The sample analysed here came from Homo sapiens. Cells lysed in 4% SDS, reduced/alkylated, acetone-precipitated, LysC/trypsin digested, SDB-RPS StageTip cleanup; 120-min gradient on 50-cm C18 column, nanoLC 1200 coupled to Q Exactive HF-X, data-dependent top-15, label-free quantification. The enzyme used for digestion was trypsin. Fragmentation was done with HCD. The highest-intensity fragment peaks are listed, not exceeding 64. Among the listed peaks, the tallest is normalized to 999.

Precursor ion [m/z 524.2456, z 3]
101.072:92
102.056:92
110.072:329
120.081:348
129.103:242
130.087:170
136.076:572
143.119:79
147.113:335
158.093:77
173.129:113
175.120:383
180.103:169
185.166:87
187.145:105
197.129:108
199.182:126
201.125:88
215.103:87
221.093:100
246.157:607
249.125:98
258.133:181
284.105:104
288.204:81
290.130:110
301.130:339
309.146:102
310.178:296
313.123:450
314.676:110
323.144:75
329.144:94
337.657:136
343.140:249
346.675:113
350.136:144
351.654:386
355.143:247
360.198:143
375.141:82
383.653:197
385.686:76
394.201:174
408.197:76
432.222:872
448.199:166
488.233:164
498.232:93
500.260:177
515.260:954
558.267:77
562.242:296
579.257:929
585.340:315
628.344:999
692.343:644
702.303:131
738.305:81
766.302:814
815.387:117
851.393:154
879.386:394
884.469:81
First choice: YHFNM(ox)GLLM(ox)GEAR
Confidence: 0.99
Alternatives: -
Chemical formula: C68H103N19O20S2 | Calculated monoisotopic mass: 1569.7068 Da | Precursor mass error: +5.2 ppm | Matched intensity: 65% | Bond coverage: 10 of 12 | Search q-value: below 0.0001 | Protein: Glutamine--tRNA ligase (QARS1, P47897) | Measured neutral mass: 1569.715 Da
Fragment ions:
m/z 102.056: immonium E
m/z 110.072: immonium H
m/z 120.081: immonium F
m/z 136.076: immonium Y
m/z 158.093: y(1)-NH3+
m/z 175.120: y(1)+
m/z 246.157: y(2)+
m/z 258.133: y(5)-CH4SO++
m/z 290.130: y(5)++
m/z 301.130: b(2)+
m/z 314.676: y(6)-CH4SO++
m/z 346.675: y(6)++
m/z 355.143: b(5)++
m/z 375.141: b(6)-NH3++
m/z 383.653: b(6)++
m/z 432.222: y(4)+
m/z 448.199: b(3)+
m/z 515.260: y(5)-CH4SO+
m/z 562.242: b(4)+
m/z 579.257: y(5)+
m/z 628.344: y(6)-CH4SO+
m/z 692.343: y(6)+
m/z 702.303: b(6)-CH4SO+
m/z 738.305: a(6)+
m/z 766.302: b(6)+
m/z 815.387: b(7)-CH4SO+
m/z 851.393: a(7)+
m/z 879.386: b(7)+